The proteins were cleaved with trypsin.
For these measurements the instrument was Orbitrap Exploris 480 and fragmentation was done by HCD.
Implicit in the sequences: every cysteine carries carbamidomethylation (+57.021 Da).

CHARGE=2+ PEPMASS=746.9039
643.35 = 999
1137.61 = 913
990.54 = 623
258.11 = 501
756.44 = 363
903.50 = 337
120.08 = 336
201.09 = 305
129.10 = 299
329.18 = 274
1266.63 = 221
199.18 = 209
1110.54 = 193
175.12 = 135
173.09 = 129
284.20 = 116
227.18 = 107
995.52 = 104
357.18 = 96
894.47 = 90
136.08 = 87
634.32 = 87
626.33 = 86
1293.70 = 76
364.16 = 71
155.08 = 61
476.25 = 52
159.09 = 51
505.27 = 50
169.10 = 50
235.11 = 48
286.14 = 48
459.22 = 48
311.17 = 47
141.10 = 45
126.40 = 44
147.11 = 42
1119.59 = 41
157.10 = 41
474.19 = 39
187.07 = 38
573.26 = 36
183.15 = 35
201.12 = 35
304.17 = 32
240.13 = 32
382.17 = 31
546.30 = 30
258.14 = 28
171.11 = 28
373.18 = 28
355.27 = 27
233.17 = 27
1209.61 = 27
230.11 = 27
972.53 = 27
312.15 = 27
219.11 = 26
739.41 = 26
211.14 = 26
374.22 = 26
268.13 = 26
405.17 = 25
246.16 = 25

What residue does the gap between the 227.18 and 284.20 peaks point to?
The distance between the peaks is 57.02, which fits the residue mass of glycine (G), 57.02.

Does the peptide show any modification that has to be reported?
Modifications to report: none.

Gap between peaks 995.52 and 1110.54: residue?
The residue mass of aspartate (D) is 115.03, which matches the gap of 115.02.

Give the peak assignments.
175.12 = y1, 505.27 = y5, 634.32 = y6, 894.47 = y8, 995.52 = y9, 1110.54 = y10, 1209.61 = y11, 1266.63 = y12, 227.18 = b2, 284.20 = b3, 199.18 = a2, 230.11 = int(ATG), 120.08 = immonium F

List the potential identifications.
#1 ILGVDTFIETATGR, 0.99

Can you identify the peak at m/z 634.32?
It is y6 at m/z 634.32: the last 6 residues (ETATGR), charge 1+.

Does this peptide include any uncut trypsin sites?
No.